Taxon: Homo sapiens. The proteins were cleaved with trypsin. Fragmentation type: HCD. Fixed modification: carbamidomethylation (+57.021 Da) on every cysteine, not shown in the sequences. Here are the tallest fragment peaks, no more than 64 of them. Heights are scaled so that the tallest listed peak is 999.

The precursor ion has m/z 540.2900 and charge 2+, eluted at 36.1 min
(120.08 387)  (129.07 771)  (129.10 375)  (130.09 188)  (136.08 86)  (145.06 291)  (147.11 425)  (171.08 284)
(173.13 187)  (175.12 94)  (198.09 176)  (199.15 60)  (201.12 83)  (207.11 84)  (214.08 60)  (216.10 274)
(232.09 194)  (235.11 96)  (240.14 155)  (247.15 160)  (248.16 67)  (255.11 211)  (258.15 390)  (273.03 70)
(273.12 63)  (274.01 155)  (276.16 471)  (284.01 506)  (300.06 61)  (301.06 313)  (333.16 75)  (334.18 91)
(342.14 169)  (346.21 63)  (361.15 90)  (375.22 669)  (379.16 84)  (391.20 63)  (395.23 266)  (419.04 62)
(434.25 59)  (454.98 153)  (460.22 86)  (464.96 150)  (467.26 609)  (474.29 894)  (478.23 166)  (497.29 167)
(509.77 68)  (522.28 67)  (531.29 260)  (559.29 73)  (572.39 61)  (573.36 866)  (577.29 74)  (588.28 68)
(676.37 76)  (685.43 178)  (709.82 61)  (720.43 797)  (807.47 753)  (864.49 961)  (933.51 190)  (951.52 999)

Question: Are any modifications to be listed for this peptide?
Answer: Yes. What should be reported: deamidation on Q10.

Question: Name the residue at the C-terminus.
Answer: Lysine, symbol K.

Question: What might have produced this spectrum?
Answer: GASGSFVVVQ[Deamidated]K (probable)

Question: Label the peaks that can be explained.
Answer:
y9	951.52
y8	864.49
y4	474.29
y5	573.36
y6	720.43
b2	129.07
y7	807.47
y3	375.22
y9-H2O^2	467.26
y2	276.16
y1	147.11
y2-H2O	258.15
immonium F	120.08
y1-H2O	129.10
internal-SG	145.06
b3	216.10
y7-H2O^2	395.23
p-H2O^2	531.29
b4-H2O	255.11
internal-SGS	232.09
y9-H2O	933.51
y1-NH3	130.09
b3-H2O	198.09
b5-H2O	342.14
internal-FV	247.15
internal-SF	235.11
internal-SFV	334.18
internal-SGSF	379.16
internal-SF-CO	207.11
b7-H2O	588.28
b4	273.12
internal-GSFV	391.20
internal-FVV	346.21
internal-SGS-H2O	214.08
internal-VV	199.15

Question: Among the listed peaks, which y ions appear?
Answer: y1, y2, y3, y4, y5, y6, y7, y8 and y9.

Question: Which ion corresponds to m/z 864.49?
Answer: The ion at m/z 864.49 is y8, corresponding to the last 8 residues (GSFVVVQK), charge 1+.